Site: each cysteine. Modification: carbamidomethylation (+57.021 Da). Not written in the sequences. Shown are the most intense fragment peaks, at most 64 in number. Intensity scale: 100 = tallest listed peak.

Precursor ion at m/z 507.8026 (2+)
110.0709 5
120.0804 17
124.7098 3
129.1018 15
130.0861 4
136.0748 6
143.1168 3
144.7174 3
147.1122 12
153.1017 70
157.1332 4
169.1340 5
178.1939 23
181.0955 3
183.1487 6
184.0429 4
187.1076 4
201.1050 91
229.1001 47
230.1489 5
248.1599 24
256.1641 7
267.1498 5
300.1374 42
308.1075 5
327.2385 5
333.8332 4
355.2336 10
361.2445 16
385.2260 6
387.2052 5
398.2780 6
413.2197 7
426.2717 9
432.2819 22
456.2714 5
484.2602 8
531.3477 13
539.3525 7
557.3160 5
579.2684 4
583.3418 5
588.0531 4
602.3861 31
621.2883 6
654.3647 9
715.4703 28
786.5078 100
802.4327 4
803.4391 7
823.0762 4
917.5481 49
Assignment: PMALAVALTK [very high, 99%]
PTMs: none
Matched intensity: 69%
Backbone bonds with an ion: 9 of 9
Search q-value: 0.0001
From protein: Lysosomal alpha-glucosidase (GAA, P10253)
Location: 840-849
Protein's organism: Homo sapiens
Order not fixed by the main ion series: none
Assignments: 786.5078 (y8), 201.1050 (a2), 917.5481 (y9), 229.1001 (b2), 300.1374 (b3), 602.3861 (y6), 715.4703 (y7), 248.1599 (y2), 432.2819 (y4), 361.2445 (y3), 129.1018 (y1-H2O), 531.3477 (y5), 147.1122 (y1), 355.2336 (int. ALAV), 654.3647 (b7), 484.2602 (b5), 256.1641 (int. ALA), 413.2197 (b4), 385.2260 (a4), 387.2052 (int. MALA), 230.1489 (y2-H2O), 130.0861 (y1-NH3)

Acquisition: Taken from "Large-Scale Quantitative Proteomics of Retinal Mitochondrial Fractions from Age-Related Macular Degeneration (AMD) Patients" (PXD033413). The material is from Homo sapiens. Proteins were subjected to digestion with trypsin. Instrument = Orbitrap Fusion Lumos.